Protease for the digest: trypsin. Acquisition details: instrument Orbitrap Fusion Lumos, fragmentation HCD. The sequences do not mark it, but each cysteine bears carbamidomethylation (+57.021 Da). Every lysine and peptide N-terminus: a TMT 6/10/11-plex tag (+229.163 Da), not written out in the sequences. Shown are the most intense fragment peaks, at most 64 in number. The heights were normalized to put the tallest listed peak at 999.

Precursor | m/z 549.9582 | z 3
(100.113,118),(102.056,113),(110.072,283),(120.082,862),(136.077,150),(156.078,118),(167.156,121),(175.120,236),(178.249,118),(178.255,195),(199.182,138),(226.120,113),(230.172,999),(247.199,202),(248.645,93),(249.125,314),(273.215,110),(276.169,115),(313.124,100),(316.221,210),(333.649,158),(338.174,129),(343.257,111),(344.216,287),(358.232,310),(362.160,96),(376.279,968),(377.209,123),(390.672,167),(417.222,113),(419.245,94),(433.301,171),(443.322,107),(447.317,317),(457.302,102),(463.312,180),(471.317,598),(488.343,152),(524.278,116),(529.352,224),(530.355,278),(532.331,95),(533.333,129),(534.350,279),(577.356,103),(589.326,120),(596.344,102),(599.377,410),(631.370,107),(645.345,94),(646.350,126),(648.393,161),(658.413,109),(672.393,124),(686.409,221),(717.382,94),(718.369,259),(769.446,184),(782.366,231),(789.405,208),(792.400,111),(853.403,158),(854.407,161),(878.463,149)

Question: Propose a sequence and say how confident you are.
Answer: M(ox)FEEAFNSAK, probability 99%

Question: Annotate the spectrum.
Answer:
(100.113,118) ?,(102.056,113) imm(E),(110.072,283) ?,(120.082,862) imm(F),(136.077,150) ?,(156.078,118) ?,(167.156,121) ?,(175.120,236) ?,(178.249,118) ?,(178.255,195) ?,(199.182,138) ?,(226.120,113) ?,(230.172,999) cleaved tag,(247.199,202) ?,(248.645,93) ?,(249.125,314) ?,(273.215,110) ?,(276.169,115) ?,(313.124,100) ?,(316.221,210) ?,(333.649,158) ?,(338.174,129) ?,(343.257,111) ?,(344.216,287) ?,(358.232,310) ?,(362.160,96) ?,(376.279,968) y1,(377.209,123) b1,(390.672,167) ?,(417.222,113) ?,(419.245,94) ?,(433.301,171) ?,(443.322,107) ?,(447.317,317) y2,(457.302,102) ?,(463.312,180) ?,(471.317,598) ?,(488.343,152) ?,(524.278,116) b2,(529.352,224) ?,(530.355,278) ?,(532.331,95) ?,(533.333,129) ?,(534.350,279) y3,(577.356,103) ?,(589.326,120) b3-CH4SO,(596.344,102) ?,(599.377,410) ?,(631.370,107) y4-NH3,(645.345,94) ?,(646.350,126) ?,(648.393,161) y4,(658.413,109) ?,(672.393,124) ?,(686.409,221) ?,(717.382,94) ?,(718.369,259) b4-CH4SO,(769.446,184) ?,(782.366,231) b4,(789.405,208) b5-CH4SO,(792.400,111) ?,(853.403,158) b5,(854.407,161) b5+i,(878.463,149) ?

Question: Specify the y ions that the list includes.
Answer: y1, y2, y3 and y4.

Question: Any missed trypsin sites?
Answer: No, none.